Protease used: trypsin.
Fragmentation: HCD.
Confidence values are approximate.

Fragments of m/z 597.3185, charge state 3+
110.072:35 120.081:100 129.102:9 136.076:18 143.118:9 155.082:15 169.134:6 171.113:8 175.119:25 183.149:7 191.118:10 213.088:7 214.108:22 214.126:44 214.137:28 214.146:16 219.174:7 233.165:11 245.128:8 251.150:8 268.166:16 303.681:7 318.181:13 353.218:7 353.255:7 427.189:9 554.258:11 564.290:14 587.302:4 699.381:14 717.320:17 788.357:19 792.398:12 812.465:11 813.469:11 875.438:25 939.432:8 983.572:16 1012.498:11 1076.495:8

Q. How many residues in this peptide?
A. Number of residues: 15.

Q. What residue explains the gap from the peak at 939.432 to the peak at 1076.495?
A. Difference 137.063, in line with histidine (H) (residue mass 137.059).

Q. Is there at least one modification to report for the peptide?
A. Yes. To report: oxidation on M9.

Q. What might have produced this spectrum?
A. LGFLGLLHM(ox)EVFNQR
Estimated probability: 0.99

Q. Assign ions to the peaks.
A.
imm F 120.081
imm H 110.072
y7-CH4SO 875.438
y1 175.119
y4 564.290
b3 318.181
y6 792.398
y8-CH4SO 1012.498
a2 143.118
y8 1076.495
y7 939.432
b2 171.113

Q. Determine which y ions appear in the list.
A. y1, y4, y6, y7 and y8.